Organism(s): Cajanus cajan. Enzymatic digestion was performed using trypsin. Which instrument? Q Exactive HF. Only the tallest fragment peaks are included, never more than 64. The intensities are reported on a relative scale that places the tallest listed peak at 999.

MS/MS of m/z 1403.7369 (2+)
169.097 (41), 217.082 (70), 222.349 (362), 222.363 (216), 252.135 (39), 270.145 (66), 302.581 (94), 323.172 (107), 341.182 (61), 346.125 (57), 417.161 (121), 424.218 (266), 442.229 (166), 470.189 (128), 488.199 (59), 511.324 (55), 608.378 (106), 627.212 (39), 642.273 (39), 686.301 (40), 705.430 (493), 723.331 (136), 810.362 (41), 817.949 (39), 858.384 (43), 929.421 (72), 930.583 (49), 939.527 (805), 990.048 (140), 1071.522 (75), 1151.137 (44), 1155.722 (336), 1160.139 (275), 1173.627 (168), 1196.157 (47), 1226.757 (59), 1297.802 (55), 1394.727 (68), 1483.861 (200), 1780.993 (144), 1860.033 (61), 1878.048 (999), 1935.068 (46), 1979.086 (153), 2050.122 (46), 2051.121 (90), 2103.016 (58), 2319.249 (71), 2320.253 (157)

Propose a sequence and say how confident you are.
SEEAAPATATPPAEGEAAPKPKPPPIGPK (secure, 99%)

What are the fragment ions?
y5 at 511.324; y6 at 608.378; y7 at 705.430; y9 at 930.583; y11 at 1155.722; y12 at 1226.757; y13 at 1297.802; y15 at 1483.861; y18 at 1780.993; y19 at 1878.048; y19^2 at 939.527; y20 at 1979.086; y20^2 at 990.048; y21 at 2050.122; y24 at 2319.249; y24^2 at 1160.139; b2 at 217.082; b3 at 346.125; b4 at 417.161; b5 at 488.199; b10 at 929.421; y19-H2O at 1860.033; y24-H2O^2 at 1151.137; b5-H2O at 470.189; b9-H2O at 810.362; precursor-H2O^2 at 1394.727; internal AP at 169.097; internal PAT-H2O at 252.135; internal PAT at 270.145; internal APAT at 341.182; internal PATAT at 442.229; y21 isotope at 2051.121; y24 isotope at 2320.253

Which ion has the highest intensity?
m/z: 1878.048 | Ion: y19 | Description: the last 19 residues (PPAEGEAAPKPKPPPIGPK), charge 1+

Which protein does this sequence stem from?
Uncharacterized protein (KK1_035728, A0A151RJW2), residues 49 to 77.

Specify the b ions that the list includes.
b2, b3, b4, b5 and b10.